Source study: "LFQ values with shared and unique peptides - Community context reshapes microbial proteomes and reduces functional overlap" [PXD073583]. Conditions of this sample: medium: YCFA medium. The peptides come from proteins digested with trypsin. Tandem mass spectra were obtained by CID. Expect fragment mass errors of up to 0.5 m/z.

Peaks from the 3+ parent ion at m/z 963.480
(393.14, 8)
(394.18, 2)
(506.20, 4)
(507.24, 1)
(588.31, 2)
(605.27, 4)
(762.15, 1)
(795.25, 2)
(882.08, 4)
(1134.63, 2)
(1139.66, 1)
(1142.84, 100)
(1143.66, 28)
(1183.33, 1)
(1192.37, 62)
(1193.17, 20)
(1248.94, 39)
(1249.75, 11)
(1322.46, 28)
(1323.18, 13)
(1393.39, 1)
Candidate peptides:
  NMFIVPTDEELANFKPDFVVYNASK (60%)
Ion assignments: 1142.84 y20²⁺, 1192.37 y21²⁺ +V, 1248.94 y22²⁺ +I, 1322.46 y23²⁺ +F, 882.08 y23³⁺, 393.14 b3 +NMF, 506.20 b4 +I, 605.27 b5 +V, 394.18 b3 M+1, 507.24 b4 M+1